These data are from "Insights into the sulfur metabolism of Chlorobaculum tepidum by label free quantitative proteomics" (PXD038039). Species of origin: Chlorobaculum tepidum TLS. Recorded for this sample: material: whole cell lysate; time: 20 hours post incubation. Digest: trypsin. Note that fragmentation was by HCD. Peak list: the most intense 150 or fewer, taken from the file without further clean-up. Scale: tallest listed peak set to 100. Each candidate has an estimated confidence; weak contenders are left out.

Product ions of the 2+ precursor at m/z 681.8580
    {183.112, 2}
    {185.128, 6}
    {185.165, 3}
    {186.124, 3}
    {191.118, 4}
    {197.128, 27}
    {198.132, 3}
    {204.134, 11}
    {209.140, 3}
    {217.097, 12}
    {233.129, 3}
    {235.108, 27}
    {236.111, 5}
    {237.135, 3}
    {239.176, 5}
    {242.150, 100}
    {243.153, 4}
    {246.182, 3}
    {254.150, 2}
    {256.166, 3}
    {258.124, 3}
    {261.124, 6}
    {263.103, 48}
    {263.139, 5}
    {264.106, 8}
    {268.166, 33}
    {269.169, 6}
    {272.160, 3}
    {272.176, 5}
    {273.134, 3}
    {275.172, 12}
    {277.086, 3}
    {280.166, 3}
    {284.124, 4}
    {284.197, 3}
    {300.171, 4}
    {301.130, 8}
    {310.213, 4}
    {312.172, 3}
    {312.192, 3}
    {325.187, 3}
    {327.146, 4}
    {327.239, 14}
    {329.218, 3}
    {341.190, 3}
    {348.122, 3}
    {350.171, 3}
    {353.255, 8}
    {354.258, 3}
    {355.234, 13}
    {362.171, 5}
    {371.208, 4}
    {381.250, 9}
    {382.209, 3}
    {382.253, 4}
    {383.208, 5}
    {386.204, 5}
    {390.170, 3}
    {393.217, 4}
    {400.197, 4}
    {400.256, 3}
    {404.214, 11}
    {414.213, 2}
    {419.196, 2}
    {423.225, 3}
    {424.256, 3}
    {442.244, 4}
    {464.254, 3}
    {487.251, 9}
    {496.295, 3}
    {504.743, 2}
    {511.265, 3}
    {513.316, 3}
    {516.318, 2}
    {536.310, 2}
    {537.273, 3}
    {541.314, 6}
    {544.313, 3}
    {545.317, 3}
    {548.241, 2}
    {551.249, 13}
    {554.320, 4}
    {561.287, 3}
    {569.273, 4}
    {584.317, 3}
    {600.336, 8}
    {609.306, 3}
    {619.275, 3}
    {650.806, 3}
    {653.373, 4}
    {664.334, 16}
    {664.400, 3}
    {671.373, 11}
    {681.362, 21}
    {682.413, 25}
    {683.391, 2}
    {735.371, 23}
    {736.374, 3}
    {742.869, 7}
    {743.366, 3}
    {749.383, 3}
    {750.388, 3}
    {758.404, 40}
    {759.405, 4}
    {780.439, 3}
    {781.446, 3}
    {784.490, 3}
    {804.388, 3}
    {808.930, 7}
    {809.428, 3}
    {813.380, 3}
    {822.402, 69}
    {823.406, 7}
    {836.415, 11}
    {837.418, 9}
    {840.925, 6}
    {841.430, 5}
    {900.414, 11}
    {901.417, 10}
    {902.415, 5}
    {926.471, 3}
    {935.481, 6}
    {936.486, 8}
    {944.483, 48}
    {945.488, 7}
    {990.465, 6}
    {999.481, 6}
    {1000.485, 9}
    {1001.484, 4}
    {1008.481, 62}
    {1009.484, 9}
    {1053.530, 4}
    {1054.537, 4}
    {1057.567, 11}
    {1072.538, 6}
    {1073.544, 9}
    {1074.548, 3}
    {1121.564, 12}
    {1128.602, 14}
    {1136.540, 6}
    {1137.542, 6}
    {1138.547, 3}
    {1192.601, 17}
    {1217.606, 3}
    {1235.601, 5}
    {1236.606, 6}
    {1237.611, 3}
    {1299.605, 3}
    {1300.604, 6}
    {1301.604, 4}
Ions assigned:
204.13,y2
275.17,y3
404.21,y4
551.25,y5
664.33,y6
735.37,y7
822.40,y8
1008.48,y9
504.74,y9++
1121.56,y10
561.29,y10++
1192.60,y11
242.15,b3
355.23,b4
541.31,b5
186.12,y2-H2O
386.20,y4-H2O
487.25,y5-CH4SO
600.34,y6-CH4SO
671.37,y7-CH4SO
758.40,y8-CH4SO
804.39,y8-H2O
944.48,y9-CH4SO
990.47,y9-H2O
1057.57,y10-CH4SO
1128.60,y11-CH4SO
327.24,a4
513.32,a5
254.15,int. SAL-H2O
272.16,int. SAL
284.20,int. VAL
348.12,int. M(+15.99)EA
371.21,int. ALW
390.17,int. LM(+15.99)E
419.20,int. SALM(+15.99)
243.15,b3 M+1
736.37,y7 M+1
759.41,y8-CH4SO M+1
823.41,y8 M+1
945.49,y9-CH4SO M+1
1009.48,y9 M+1
Proposed sequence: AVALWSALM(+15.99)EAGK
Match confidence: 99%
Calculated monoisotopic mass: 1361.7013 Da; Matched intensity: 49%; Bond coverage: 10 of 12; Protein match: Aminomethyltransferase (gcvT, Q8KBJ9); Stretches of unproven order: A1-V2, G12-K13
Another precursor seems to contribute: FDVPVAIYHVSGEYAM(+15.99)VK [z=3] - y2 246.18, b2 263.10, b3 362.17, y3 393.22, y4 464.25, y7 813.38, y8 900.41, y9 999.48, y10 1136.54, y11 1299.61